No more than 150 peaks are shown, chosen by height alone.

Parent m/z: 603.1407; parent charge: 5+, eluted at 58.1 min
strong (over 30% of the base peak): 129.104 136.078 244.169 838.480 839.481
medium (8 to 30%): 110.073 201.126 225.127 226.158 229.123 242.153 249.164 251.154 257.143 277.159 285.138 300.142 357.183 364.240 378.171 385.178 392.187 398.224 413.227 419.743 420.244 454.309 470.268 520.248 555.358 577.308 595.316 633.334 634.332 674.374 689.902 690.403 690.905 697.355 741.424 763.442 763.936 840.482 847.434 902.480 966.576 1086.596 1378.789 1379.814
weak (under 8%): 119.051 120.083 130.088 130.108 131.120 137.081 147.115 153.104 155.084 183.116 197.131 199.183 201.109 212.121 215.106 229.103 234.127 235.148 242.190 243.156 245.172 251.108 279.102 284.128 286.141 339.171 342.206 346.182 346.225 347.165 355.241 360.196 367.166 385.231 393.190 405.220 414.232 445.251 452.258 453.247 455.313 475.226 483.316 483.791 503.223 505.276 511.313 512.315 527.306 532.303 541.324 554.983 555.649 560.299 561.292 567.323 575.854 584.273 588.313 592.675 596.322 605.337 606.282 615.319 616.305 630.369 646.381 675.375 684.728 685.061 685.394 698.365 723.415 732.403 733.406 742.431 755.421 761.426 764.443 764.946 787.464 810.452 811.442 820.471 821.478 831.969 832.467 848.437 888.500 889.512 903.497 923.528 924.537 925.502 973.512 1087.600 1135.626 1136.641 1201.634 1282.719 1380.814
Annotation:
y(1) +K 147.115
y(2) +P 244.169
y(13) 1378.789
y(13) 2+ 689.902
y(14) 2+ +F 763.442
y(15) 2+ +H 831.969
y(15) 3+ 554.983
y(16) 2+ +I 888.500
y(16) 3+ 592.675
y(17) 3+ +L 630.369
y(18) 3+ +Y 684.728
b(2) +LQ 242.153
b(3) +L 355.241
b(4) +D 470.268
b(5) +Y 633.334
b(6) +V 732.403
b(7) +D 847.434
b(24) 3+ 923.528
y(1)-H2O 129.104
y(1)-NH3 130.088
y(2)-H2O 226.158
b(2)-NH3 225.127
b(4)-H2O 452.258
b(4)-NH3 453.247
b(5)-H2O 615.319
b(5)-NH3 616.305
a(5) 605.337
internal-PGE 284.128
internal-EVI 342.206
internal-QLD 357.183
internal-LIH 364.240
internal-DYV 378.171
internal-LDY 392.187
internal-IHF 398.224
internal-DLYL 505.276
internal-LIHF 511.313
internal-QLDY 520.248
internal-YLIH 527.306
imm H 110.073
imm F 120.083
imm Y 136.078
y(1)-H2O M+1 130.108
imm Y M+1 137.081
b(2) M+1 243.156
y(2) M+1 245.172
internal-LDY M+1 393.190
internal-LIHF M+1 512.315
b(5) M+1 634.332
y(18) 3+ M+1 685.061
y(18) 3+ M+2 685.394
y(13) 2+ M+1 690.403
y(13) 2+ M+2 690.905
b(6) M+1 733.406
y(15) 2+ M+1 832.467
b(7) M+1 848.437
Proposed sequence: LQLDYVDLYLIHFPVSVKPGEEVIPK (prob. 99%)
Chemical formula: C144H223N31O39
Calculated mass: 3010.6419 Da
Mass error: +8.3 ppm
Bonds covered: 14 of 25
Residues whose order the peaks leave open: L1-Q2, P14-I24

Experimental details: Derived from Homo sapiens. The peptide ions were fragmented by HCD.